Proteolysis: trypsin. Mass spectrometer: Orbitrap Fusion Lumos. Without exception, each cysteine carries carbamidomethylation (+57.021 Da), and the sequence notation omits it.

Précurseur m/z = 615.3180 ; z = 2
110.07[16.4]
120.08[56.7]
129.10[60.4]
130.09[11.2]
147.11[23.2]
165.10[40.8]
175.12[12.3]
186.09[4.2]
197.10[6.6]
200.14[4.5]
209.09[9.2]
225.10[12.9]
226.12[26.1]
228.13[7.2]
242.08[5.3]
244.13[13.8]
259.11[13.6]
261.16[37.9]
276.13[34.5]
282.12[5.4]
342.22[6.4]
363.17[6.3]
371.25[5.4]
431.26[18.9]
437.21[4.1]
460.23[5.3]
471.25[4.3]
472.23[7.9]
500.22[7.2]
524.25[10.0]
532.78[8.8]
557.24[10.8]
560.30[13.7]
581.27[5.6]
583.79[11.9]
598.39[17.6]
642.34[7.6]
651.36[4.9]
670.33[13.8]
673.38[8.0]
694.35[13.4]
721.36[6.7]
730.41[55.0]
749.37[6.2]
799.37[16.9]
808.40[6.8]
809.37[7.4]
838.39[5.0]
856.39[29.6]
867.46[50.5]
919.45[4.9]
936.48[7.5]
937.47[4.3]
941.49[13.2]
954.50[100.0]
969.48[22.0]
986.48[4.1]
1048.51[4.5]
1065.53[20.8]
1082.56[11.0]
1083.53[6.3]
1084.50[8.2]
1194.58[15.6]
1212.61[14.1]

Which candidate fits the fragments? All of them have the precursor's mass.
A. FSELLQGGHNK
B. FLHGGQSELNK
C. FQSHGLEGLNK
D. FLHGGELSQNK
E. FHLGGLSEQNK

Option C: FQSHGLEGLNK. Tally of matched b and y ions: 5 for A, 6 for B, 18 for C, 5 for D and 5 for E.

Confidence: 99%
Peak assignments: H immonium 110.07 | F immonium 120.08 | y1-H2O 129.10 | y1-NH3 130.09 | y1 147.11 | internal SH-CO 197.10 | internal LN-CO 200.14 | internal SH 225.10 | internal LN 228.13 | y2-NH3 244.13 | b2-NH3 259.11 | y2 261.16 | b2 276.13 | internal SHG 282.12 | b3 363.17 | y4 431.26 | internal HGLE 437.21 | a4 472.23 | b4 500.22 | y10-H2O++ 532.78 | b5 557.24 | y5 560.30 | a6 642.34 | b6 670.33 | y6 673.38 | y7 730.41 | b7 799.37 | b8-H2O 838.39 | b8 856.39 | y8 867.46 | y9-H2O 936.48 | y9-NH3 937.47 | a9 941.49 | y9 954.50 | b9 969.48 | y10 1082.56 | b10 1083.53